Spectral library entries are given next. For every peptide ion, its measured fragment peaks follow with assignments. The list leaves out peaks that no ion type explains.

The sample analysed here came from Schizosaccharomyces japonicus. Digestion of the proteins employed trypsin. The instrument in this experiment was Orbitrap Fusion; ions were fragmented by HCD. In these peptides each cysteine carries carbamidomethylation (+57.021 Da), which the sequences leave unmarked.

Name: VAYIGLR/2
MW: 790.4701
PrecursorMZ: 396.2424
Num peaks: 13
136.075 17 imm(Y)
143.117 20 a2+
158.092 3 y1-NH3+
171.112 12 b2+
175.118 7 y1+
328.196 9 y3-NH3+
334.173 5 b3+
345.223 32 y3+
441.282 4 y4-NH3+
458.308 41 y4+
604.347 4 y5-NH3+
621.371 100 y5+
692.408 64 y6+
Chance of being right: 99%

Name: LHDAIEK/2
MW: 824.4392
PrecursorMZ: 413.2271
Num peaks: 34
102.054 3 imm(E)
110.071 12 imm(H)
129.102 13 y1-H2O+
130.086 11 y1-NH3+
147.112 18 y1+
185.127 1 int AI
187.071 2 int DA
223.155 13 a2+
243.134 3 int IE
251.149 35 b2+
253.092 10 int HD
258.144 15 y2-H2O+
276.154 15 y2+
300.155 8 int DAI
324.129 10 int HDA
347.678 3 y6-H2O++
348.167 3 b3-H2O+
356.684 100 y6++
366.176 14 b3+
389.238 5 y3+
404.218 1 precursor-H2O++
409.218 7 a4+
429.196 3 int DAIE
437.213 41 b4+
460.276 16 y4+
522.303 7 a5+
550.297 17 b5+
557.293 3 y5-H2O+
558.280 3 y5-NH3+
575.302 74 y5+
651.341 2 a6+
679.340 7 b6+
694.352 3 y6-H2O+
712.360 28 y6+
Chance of being right: 90%
Not ruled out: IHDAIEK, probability 10%